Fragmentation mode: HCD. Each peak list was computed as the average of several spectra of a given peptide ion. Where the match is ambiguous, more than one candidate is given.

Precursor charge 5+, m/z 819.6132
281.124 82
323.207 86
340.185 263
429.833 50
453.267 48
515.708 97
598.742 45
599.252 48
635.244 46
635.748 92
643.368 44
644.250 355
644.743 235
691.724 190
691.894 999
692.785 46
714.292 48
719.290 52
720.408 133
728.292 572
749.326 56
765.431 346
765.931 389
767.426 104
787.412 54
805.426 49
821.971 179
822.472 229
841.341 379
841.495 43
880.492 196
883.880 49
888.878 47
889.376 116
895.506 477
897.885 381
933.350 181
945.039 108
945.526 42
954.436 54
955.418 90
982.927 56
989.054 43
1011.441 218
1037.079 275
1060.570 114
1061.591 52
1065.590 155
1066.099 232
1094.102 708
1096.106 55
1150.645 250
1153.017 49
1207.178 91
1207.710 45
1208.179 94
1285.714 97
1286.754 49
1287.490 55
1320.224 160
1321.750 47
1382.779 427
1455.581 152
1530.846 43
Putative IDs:
- SCDKTHTC[Carbamidomethyl]PPC[Carbamidomethyl]PAPELLGGPSVFLFPPKPKDTLMISR	secure
Mods: carbamidomethylation on C8 and carbamidomethylation on C11
Calculated monoisotopic mass: 4093.0298 Da
Explained intensity: 90%
Residues whose order the peaks leave open: S1-C8, P10-C11, P12-A13, P14-E15, P20-S21, P27-K28, P29-D31, T32-R37
Interpreted peaks:
691.894	y_12++
1094.102	y_20++
728.292	b_13++
895.506	y_15++
1382.779	y_12
765.931	y_13++ M+1
897.885	b_16++
841.341	b_15++
644.250	b_11++
765.431	y_13++
1037.079	y_18++
340.185	internal PEL
1150.645	y_21++
644.743	b_11++ M+1
1066.099	y_19++ M+1
822.472	y_14++ M+1
1011.441	b_19++
880.492	y_24+++
691.724	y_18+++
933.350	b_8
821.971	y_14++
1320.224	y_24++
1065.590	y_19++
1455.581	b_13
720.408	y_6
889.376	b_16-NH3++
1060.570	y_9
945.039	y_16++
767.426	y_21+++
515.708	b_9++
1285.714	y_11
1207.178	y_22++
323.207	internal PPK
982.927	b_18++
1287.490	b_11
954.436	b_17++
1061.591	y_9 M+1
719.290	b_13-H2O++
429.833	b_11+++
1153.017	b_22++
453.267	internal PELL
888.878	b_16-H2O++
635.244	b_11-H2O++
643.368	y_11++
945.526	y_8-H2O